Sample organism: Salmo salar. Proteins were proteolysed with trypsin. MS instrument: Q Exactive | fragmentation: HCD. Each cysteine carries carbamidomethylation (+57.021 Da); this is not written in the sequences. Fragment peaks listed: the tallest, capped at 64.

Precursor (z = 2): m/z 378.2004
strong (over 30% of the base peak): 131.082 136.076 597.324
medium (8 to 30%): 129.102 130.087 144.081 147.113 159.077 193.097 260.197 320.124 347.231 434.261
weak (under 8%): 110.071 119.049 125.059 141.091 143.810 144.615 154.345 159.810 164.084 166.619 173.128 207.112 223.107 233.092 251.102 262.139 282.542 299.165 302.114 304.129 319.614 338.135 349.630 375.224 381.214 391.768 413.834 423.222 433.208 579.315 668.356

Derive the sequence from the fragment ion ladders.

The precursor ion (m/z 378.2004, charge 2+) has a neutral mass of 754.386 Da.

The y ladder begins at 19.018 (water plus a proton) and is read from the C-terminus:
y1 147.113: +128.095 = K
y2 260.197: +113.084 = L/I
y3 347.231: +87.034 = S
y4 434.261: +87.030 = S
y5 597.324: +163.063 = Y
y6 668.356: +71.032 = A
The whole peptide (MH+) lies 87.04 above the last y ion, matching S

Result: SAYSSLK, 754.386 Da (calculated). The ladders do not distinguish L from I.

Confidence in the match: confident
Annotation: a(2) at 131.082 | imm. Y at 136.076 | y(5) at 597.324 | y(1) at 147.113 | b(2) at 159.077 | y(4) at 434.261 | y(1)-H2O at 129.102 | internal YSS-H2O at 320.124 | y(2) at 260.197 | y(3) at 347.231 | y(1)-NH3 at 130.087 | internal YSS at 338.135 | y(6) at 668.356 | internal YS-H2O at 233.092 | internal YS at 251.102 | internal YS-CO at 223.107 | y(5)-H2O at 579.315 | y(5)^2 at 299.165 | b(3)-H2O at 304.129